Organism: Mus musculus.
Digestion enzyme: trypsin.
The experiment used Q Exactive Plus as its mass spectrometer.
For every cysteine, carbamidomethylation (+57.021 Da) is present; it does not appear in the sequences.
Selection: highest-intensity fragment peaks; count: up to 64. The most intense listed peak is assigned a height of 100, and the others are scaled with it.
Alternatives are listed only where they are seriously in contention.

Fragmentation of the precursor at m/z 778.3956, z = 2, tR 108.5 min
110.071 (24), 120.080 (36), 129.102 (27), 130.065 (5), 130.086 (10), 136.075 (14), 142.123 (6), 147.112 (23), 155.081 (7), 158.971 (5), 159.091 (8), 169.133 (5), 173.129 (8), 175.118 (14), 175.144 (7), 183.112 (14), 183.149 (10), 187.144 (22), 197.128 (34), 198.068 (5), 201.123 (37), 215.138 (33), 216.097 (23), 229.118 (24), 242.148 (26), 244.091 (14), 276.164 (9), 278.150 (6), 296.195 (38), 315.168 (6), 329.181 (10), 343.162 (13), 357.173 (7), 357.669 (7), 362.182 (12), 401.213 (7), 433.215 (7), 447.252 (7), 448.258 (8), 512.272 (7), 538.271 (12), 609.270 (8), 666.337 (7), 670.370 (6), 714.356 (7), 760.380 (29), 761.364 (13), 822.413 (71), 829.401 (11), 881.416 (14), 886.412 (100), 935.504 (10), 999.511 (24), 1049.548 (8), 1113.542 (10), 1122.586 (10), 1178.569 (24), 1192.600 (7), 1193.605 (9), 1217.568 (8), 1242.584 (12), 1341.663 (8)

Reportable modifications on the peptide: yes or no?
Yes, this peptide has oxidation on M10.

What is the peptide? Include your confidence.
LTVENIGYQM[Oxidation]LMK
Conf.: 90%
Not ruled out: LTVENIGYQMLM[Oxidation]K (prob. 10%)
Localization is not certain.

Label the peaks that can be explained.
147.11 [y1+]; 278.15 [y2+]; 538.27 [y4+]; 666.34 [y5+]; 829.40 [y6+]; 886.41 [y7+]; 999.51 [y8+]; 1113.54 [y9+]; 1242.58 [y10+]; 1341.66 [y11+]; 215.14 [b2+]; 670.37 [b6+]; 129.10 [y1-H2O+]; 130.09 [y1-NH3+]; 822.41 [y7-CH4SO+]; 935.50 [y8-CH4SO+]; 1049.55 [y9-CH4SO+]; 197.13 [b2-H2O+]; 296.20 [b3-H2O+]; 187.14 [a2+]; 343.16 [int. VEN]; 357.17 [int. ENI]; 136.08 [immonium Y]

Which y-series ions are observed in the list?
y1, y2, y4, y5, y6, y7, y8, y9, y10 and y11.